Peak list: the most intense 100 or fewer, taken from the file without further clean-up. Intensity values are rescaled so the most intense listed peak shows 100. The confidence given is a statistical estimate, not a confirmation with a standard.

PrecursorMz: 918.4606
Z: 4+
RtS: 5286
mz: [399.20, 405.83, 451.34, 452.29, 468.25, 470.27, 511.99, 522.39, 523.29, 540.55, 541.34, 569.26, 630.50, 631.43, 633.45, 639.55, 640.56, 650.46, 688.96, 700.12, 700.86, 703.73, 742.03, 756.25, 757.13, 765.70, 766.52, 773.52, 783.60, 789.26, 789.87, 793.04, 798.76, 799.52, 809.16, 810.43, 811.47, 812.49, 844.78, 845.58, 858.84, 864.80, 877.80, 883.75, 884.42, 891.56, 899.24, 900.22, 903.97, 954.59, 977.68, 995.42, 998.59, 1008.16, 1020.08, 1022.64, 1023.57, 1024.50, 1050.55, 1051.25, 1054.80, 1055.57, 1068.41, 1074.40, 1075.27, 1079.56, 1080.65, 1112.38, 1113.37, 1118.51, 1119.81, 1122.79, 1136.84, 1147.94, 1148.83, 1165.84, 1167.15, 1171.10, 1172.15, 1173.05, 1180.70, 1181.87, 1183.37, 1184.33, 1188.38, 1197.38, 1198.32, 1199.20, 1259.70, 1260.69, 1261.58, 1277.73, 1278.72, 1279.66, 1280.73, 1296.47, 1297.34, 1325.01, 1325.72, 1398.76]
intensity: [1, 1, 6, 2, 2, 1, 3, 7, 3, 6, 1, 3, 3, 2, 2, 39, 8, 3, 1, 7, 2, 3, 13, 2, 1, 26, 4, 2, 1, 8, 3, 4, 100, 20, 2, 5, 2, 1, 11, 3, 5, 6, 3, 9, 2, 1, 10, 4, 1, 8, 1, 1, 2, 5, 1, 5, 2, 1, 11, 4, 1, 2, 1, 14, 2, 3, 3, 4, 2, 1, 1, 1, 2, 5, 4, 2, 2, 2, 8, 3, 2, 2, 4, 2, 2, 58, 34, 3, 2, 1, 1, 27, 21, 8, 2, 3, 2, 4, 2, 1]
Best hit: [TMTpro]-SSEK[TMTpro]NEDFAAHPGEDAVPTGPDC[Carbamidomethyl]QAK[TMTpro] picked at isotope +1 (tentative, 40%) or [TMTpro]-SSEK[TMTpro]N[Deamidated]EDFAAHPGEDAVPTGPDC[Carbamidomethyl]QAK[TMTpro] (speculative, 30%) or something else (speculative, 30%)
Measured neutral mass: 3669.813 Da (M+1 peak)
Assigned peaks under the best match:
| m/z | ion |
|---|---|
| 522.39 | y2+ |
| 523.29 | y2+ iso1 |
| 639.55 | y9++ |
| 650.46 | y3+ |
| 742.03 | b15+++ |
| 765.70 | b16+++ |
| 798.76 | b17+++ |
| 810.43 | y4+ |
| 811.47 | y4+ iso1 |
| 844.78 | b10++ |
| 883.75 | b20+++ |
| 1050.55 | b24+++ |
| 1079.56 | y7+ |
| 1197.38 | b17++ |
| 1277.73 | y9+ |
| 1278.72 | y9+ iso1 |

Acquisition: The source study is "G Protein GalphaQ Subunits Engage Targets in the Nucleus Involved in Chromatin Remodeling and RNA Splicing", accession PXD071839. In terms of species, the sample is from Homo sapiens. The sample: strain: HEK293A; material: cells; extract: streptavidin pulldown of biotinylated proteins; multiplexed conditions: Galphaq(Q209L)-TurboID, Galphaq(wild type)-TurboID, TurboID-CaaX control. Proteins were subjected to digestion with trypsin. Mass spectrometer: Orbitrap Fusion. Fragmentation method: CID. Fragment m/z values are accurate only to about 0.5.